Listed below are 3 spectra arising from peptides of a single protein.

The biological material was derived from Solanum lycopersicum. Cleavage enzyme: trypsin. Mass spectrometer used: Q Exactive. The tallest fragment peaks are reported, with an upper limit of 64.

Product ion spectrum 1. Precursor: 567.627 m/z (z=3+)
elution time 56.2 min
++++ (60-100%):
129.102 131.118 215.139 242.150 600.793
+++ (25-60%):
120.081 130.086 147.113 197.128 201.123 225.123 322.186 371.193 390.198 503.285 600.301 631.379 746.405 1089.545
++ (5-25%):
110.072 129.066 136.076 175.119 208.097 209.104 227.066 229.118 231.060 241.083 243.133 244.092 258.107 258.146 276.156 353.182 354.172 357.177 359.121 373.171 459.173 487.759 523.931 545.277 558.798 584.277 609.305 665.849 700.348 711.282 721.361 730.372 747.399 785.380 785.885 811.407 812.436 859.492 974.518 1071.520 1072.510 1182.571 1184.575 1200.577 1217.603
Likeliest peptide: LQEIQDDLDKINEK - 99%
Assigned peaks: y1-H2O+ 129.102; y1-NH3+ 130.086; y1+ 147.113; int DL-CO 201.123; int EI-CO 215.139; b2-NH3+ 225.123; int DL 229.118; int DD 231.060; b2+ 242.150; int EI 243.133; int QD 244.092; int QE 258.107; y2-H2O+ 258.146; y2+ 276.156; b3-H2O+ 353.182; int IQD 357.177; int QDD 359.121; b3+ 371.193; y3-NH3+ 373.171; y3+ 390.198; int DDLD 459.173; y8++ 487.759; y4+ 503.285; y9++ 545.277; y10-H2O++ 600.301; y10-NH3++ 600.793; y10++ 609.305; y5+ 631.379; y11++ 665.849; y12-H2O++ 721.361; y12++ 730.372; y6+ 746.405; y13-NH3++ 785.885; y7+ 859.492; y8+ 974.518; y9-NH3+ 1072.510; y9+ 1089.545; y10-NH3+ 1200.577; y10+ 1217.603

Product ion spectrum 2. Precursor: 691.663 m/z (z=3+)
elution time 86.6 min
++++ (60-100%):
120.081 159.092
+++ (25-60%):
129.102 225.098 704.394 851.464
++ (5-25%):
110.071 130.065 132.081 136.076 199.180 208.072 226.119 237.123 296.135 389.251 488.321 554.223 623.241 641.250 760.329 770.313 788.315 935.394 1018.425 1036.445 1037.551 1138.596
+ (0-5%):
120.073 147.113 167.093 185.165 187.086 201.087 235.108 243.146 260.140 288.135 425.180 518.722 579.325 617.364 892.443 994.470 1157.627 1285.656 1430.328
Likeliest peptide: SHAEESFFTWFSEVNKK - 99%
Assigned peaks: imm(H) 110.071; imm(F) 120.081; y1-H2O+ 129.102; y1+ 147.113; imm(W) 159.092; int AE 201.087; b2+ 225.098; int SF 235.108; int NK 243.146; int TW-CO 260.140; int TW 288.135; b3+ 296.135; y3+ 389.251; b4+ 425.180; y4+ 488.321; b9++ 518.722; b5+ 554.223; y5+ 617.364; b6-H2O+ 623.241; b6+ 641.250; y6+ 704.394; a7+ 760.329; b7-H2O+ 770.313; b7+ 788.315; y7+ 851.464; b8+ 935.394; b9-H2O+ 1018.425; b9+ 1036.445; y8+ 1037.551; y9+ 1138.596; y10+ 1285.656

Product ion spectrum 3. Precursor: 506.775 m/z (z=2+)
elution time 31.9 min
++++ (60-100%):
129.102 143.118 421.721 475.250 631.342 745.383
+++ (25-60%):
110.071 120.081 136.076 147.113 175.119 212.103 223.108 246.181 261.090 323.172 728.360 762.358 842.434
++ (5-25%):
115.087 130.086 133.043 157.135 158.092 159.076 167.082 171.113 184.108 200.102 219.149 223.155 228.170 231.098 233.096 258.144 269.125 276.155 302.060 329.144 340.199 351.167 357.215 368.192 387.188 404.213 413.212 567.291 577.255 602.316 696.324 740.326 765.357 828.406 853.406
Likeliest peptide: GIPNGVAQEK - 99%
Assigned peaks: y1-H2O+ 129.102; y1-NH3+ 130.086; a2+ 143.118; y1+ 147.113; b2+ 171.113; int PN-CO 184.108; int AQ 200.102; int PN 212.103; y2-H2O+ 258.144; int PNG 269.125; y2+ 276.155; int AQE 329.144; int PNGV 368.192; y3-NH3+ 387.188; y3+ 404.213; y8-NH3++ 413.212; y8++ 421.721; y4+ 475.250; int PNGVAQ 567.291; y6+ 631.342; y7-NH3+ 728.360; y7+ 745.383; y8+ 842.434

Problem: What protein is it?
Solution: NAP1-related protein 2 (A0A3Q7HU18).

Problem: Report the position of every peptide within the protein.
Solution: LQEIQDDLDKINEK (28-41), GIPNGVAQEK (158-167), SHAEESFFTWFSEVNKK (173-189).

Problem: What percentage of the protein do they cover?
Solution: The protein has 234 residues and they cover 41 of them (18%).